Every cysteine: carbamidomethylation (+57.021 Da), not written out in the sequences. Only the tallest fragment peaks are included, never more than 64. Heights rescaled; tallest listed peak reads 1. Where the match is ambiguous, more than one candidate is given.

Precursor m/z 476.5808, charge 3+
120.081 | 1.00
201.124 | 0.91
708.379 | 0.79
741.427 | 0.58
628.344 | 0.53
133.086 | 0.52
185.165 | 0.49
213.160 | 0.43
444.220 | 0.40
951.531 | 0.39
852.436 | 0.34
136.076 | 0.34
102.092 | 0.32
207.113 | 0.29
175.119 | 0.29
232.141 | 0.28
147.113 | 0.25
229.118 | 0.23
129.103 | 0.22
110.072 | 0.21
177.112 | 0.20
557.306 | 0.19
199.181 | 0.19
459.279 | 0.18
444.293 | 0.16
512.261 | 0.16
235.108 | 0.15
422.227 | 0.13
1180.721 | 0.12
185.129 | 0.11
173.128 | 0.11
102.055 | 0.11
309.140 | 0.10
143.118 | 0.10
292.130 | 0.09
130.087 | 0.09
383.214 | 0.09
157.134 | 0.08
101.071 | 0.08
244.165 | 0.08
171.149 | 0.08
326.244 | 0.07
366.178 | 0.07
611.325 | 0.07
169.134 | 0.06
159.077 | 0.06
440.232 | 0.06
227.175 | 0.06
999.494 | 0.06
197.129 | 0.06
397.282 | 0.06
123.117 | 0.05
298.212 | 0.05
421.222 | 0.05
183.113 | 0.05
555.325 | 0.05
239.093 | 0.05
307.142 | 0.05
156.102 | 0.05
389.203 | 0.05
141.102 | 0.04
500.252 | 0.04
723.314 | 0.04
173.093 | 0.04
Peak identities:
mz,ion
175.12,y1 +R
383.21,y3 +AH
512.26,y4 +E
611.33,y5 +V
708.38,y6 +P
852.44,y8 +GS
999.49,y9 +F
500.25,y9(2+)
229.12,b2 +DI
389.20,y7-H2O(2+)
201.12,a2
292.13,int SFG
102.06,immonium E
110.07,immonium H
120.08,immonium F
Match: DIISFGSPVEAHR
Match confidence: 99%
PTMs: none
Chemical formula: C63H98N18O20
Precursor mass error: +0.1 ppm
Matched intensity: 35%
Backbone bonds with an ion: 8 of 12
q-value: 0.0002
Species: Trypanosoma brucei
Observed mass: 1426.721 Da
Residues the ladder does not order: D1-I2, I3-S4, G6-S7, A11-H12

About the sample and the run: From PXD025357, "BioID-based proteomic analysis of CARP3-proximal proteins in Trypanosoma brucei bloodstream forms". The sample material stems from Trypanosoma brucei. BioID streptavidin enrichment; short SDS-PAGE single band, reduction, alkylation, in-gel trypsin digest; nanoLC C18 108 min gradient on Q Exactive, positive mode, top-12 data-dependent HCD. The sample: material: cells; time: bloodstream form. Proteins were cut into peptides with trypsin. What were the spectra measured on? Q Exactive. Processing: isotope clusters collapsed and converted to charge 1; other peaks left as measured.